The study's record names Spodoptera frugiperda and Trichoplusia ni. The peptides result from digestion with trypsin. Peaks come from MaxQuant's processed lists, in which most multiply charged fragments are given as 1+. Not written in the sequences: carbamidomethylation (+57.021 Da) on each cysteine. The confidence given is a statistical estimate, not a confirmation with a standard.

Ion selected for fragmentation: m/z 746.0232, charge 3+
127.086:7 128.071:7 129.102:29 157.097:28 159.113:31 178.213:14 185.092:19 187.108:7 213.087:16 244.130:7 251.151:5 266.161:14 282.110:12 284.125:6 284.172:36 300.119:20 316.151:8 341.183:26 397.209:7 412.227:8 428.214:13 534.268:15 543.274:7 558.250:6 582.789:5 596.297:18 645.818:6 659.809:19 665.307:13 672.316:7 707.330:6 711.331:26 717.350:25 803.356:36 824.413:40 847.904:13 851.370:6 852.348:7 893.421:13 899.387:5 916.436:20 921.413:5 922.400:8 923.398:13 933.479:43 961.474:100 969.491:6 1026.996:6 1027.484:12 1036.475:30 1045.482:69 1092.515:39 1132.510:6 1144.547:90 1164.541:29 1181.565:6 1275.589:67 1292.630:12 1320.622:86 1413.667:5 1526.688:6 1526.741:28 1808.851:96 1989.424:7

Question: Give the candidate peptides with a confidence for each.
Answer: SPDKPADLHMVEIMEMQHK
How sure: 99%

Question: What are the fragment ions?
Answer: {"129.102": "y1-H2O", "157.097": "a2", "185.092": "b2", "213.087": "PD internal", "244.130": "DK internal", "251.151": "LH internal", "266.161": "y2-H2O", "282.110": "b3-H2O", "284.125": "PAD internal", "284.172": "y2", "300.119": "b3", "341.183": "PDK internal", "397.209": "PADL internal", "412.227": "y3", "428.214": "b4", "534.268": "PADLH internal", "543.274": "y4", "596.297": "b6", "665.307": "PADLHM internal", "672.316": "y5", "711.331": "b7", "717.350": "b13^2+", "803.356": "y6", "824.413": "b8", "916.436": "y7", "933.479": "a9", "961.474": "b9", "1036.475": "b18-H2O^2+", "1045.482": "y8", "1092.515": "b10", "1144.547": "y9", "1275.589": "y10", "1292.630": "a12", "1320.622": "b12", "1808.851": "y15"}

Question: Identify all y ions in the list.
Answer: y2, y3, y4, y5, y6, y7, y8, y9, y10 and y15.